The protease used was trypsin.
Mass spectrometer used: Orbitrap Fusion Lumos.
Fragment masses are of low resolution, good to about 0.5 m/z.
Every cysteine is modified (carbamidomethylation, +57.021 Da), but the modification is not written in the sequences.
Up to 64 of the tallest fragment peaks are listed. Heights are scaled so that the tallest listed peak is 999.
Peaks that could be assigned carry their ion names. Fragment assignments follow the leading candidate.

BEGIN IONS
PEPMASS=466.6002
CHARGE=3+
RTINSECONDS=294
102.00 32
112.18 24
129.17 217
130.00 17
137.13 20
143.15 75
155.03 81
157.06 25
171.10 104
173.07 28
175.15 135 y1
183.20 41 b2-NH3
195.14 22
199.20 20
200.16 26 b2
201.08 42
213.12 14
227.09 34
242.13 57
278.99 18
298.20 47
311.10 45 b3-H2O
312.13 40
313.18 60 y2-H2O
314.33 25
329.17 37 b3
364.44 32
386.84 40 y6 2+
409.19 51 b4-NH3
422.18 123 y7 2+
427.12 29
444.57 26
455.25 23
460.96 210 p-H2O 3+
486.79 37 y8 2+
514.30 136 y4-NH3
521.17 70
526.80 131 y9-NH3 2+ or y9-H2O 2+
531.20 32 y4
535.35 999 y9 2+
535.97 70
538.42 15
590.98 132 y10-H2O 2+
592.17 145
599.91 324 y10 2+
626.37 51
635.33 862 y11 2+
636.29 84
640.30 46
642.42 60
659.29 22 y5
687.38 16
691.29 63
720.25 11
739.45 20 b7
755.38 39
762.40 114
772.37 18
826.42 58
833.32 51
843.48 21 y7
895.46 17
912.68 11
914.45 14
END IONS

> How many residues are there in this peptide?
The peptide is 12 residues long.

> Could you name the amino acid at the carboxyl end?
R (arginine).

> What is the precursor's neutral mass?
From (m/z − 1.00728) × 3 we get 1396.779 Da.

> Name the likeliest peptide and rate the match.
{"KAEPEALQSLRR": "99%"}

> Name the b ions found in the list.
b2, b3 and b7.

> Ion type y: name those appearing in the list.
y1, y4, y5, y6, y7, y8, y9, y10 and y11.

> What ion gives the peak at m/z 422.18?
For m/z 422.18, the assignment is y7 2+: the last 7 residues (ALQSLRR), charge 2+.

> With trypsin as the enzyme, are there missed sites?
Total missed: 2 (after K1 and R11).